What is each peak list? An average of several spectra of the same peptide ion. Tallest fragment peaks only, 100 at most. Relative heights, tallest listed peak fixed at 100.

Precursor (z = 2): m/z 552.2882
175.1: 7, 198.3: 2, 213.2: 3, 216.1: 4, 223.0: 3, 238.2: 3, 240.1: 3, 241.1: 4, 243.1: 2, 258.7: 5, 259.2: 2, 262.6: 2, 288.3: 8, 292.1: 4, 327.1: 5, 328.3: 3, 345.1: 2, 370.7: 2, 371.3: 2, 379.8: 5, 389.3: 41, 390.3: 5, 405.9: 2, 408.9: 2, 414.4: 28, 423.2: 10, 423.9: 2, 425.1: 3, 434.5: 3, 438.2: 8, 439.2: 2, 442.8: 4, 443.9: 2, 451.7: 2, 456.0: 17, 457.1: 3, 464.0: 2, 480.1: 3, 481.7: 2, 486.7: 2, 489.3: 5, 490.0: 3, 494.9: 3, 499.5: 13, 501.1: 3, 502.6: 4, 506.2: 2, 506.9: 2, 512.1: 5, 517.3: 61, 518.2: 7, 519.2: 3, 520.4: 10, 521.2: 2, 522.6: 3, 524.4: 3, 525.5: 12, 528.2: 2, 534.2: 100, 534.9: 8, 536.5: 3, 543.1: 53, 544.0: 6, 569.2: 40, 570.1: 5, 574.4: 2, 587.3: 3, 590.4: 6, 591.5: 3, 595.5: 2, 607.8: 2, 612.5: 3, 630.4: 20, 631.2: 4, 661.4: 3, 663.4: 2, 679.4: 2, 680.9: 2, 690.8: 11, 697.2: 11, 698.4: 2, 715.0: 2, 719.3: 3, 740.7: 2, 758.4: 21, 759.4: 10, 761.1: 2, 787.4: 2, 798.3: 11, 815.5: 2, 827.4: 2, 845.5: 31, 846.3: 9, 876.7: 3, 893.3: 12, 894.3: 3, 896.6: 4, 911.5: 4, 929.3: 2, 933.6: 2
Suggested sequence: EESQIQTLR, probability 99%
PTMs: none
Molecular formula: C45H78N14O18
Calculated mass: 1102.5619 Da
Bond coverage: 7 of 8
Protein match: Uncharacterized protein C22F3.15 (SPAC22F3.15, C6Y4B8)
Peak identities:
mz,ion
175.1,y1+
241.1,b2-H2O+
288.3,y2+
389.3,y3+
390.3,y3+ M+1
414.4,y7-H2O++
423.2,y7++
517.3,y4+
518.2,y4+ M+1
543.1,precursor-H2O++
569.2,b5-H2O+
570.1,b5-H2O+ M+1
587.3,b5+
630.4,y5+
758.4,y6+
759.4,y6+ M+1
798.3,b7-H2O+
845.5,y7+
911.5,b8-H2O+

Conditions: Origin (species): Schizosaccharomyces pombe. Precursor fragmentation: CID. Fragment masses are of low resolution, good to about 0.5 m/z.